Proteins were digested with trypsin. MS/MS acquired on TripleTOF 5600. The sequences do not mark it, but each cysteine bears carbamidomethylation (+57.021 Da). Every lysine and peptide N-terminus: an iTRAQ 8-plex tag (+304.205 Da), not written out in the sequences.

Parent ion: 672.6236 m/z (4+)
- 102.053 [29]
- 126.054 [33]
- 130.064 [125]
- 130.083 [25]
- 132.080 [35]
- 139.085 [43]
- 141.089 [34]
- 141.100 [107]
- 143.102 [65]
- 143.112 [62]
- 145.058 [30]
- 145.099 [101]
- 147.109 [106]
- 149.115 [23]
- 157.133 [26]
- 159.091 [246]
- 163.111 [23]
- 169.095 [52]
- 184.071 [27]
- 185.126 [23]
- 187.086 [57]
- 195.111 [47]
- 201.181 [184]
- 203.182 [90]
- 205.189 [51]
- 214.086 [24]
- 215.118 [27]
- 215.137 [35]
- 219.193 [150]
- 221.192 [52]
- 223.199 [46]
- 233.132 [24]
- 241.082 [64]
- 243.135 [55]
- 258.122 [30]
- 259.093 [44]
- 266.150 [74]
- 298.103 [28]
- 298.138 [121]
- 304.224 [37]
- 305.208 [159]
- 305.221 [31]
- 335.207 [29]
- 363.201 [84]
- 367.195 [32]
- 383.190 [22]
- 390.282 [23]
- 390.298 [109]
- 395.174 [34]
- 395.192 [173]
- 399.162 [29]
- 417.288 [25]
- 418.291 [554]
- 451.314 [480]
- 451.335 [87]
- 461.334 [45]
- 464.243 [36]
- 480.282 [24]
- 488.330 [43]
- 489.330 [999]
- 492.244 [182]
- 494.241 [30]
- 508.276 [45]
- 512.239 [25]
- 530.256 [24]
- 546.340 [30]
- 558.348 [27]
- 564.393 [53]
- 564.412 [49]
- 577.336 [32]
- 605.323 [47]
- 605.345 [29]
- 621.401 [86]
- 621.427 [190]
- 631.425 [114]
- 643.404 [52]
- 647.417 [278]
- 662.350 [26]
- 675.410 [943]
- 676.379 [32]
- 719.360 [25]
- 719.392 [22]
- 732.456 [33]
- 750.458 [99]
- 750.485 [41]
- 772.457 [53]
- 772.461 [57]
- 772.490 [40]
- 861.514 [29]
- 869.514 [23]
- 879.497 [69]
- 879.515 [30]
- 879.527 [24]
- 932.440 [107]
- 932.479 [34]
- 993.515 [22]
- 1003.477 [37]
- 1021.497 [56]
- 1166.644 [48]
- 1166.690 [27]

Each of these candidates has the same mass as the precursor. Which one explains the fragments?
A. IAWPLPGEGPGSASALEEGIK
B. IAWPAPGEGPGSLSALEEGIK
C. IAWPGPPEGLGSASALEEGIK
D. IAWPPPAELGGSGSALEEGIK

D

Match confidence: 0.99
Annotation: [(102.053, "imm E"), (141.100, "int PA-CO"), (145.058, "int GS"), (157.133, "int AL-CO"), (159.091, "imm W"), (169.095, "int PA"), (185.126, "int AL"), (195.111, "int PP"), (241.082, "int EE-H2O"), (258.122, "int AW"), (259.093, "int EE"), (266.150, "int PPA"), (298.138, "int PAE"), (305.208, "tag ion"), (363.201, "int PPPA"), (390.298, "a1"), (395.192, "int PPAE"), (418.291, "b1"), (451.314, "y1"), (461.334, "a2"), (489.330, "b2"), (492.244, "int PPPAE"), (508.276, "int PPAEL"), (564.393, "y2"), (605.323, "int PPPAEL"), (621.427, "y3"), (647.417, "a3"), (675.410, "b3"), (676.379, "y11++"), (732.456, "y4-H2O"), (750.458, "y4"), (772.461, "b4"), (861.514, "y5-H2O"), (869.514, "b5"), (879.515, "y5"), (1166.644, "b8")]